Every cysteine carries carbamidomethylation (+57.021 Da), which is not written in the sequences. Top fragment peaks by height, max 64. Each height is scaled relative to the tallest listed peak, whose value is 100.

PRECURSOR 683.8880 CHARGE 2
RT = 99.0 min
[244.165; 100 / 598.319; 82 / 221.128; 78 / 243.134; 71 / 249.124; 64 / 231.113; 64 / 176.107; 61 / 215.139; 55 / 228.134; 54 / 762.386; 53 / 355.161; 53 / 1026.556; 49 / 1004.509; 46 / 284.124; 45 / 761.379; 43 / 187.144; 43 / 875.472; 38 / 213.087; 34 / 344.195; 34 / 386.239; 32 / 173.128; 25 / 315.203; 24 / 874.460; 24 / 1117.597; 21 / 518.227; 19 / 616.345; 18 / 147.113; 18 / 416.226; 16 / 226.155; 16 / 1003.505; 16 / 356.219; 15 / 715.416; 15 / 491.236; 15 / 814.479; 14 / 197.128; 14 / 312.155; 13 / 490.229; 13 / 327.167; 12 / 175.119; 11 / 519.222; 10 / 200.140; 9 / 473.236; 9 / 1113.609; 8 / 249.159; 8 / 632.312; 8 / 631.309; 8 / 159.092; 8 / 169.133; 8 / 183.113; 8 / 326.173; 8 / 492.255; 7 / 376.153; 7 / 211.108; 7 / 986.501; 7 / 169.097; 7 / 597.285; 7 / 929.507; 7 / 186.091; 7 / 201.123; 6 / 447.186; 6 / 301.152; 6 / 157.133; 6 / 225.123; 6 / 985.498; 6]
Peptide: LNLPDVVTVPGSR
Conf.: 99%
Chemical formula: C60H103N17O19 | Monoisotopic mass: 1365.7616 Da | Precursor mass error: -0.1 ppm | Intensity explained: 12% | Source protein: DUF4124 domain-containing protein (Rmet_2061, Q1LLN6) | Location: 42-54 | Precursor neutral mass: 1365.761 Da | Order not shown by the fragments: L1-N2, T8-V9, P10-S12
What each peak is: 175.12 [y1], 416.23 [y4], 616.35 [y6], 715.42 [y7], 814.48 [y8], 929.51 [y9], 1026.56 [y10], 228.13 [b2], 211.11 [b2-NH3], 200.14 [a2]
Likely interfering peptide: FTIELYPDAAPK, charge 2, m/z 682.86; its peaks: 147.11 [y1], 244.17 [y2], 249.12 [b2], 315.20 [y3], 386.24 [y4], 598.32 [y6], 761.38 [y7], 1003.51 [y9]

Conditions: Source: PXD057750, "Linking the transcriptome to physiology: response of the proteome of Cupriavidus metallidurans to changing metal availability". The material is from Cupriavidus metallidurans CH34. Sample details: medium: Tris-buffered mineral salt medium with sodium gluconate. The sample was digested using trypsin. MS/MS on Orbitrap Exploris 480, fragmentation by HCD.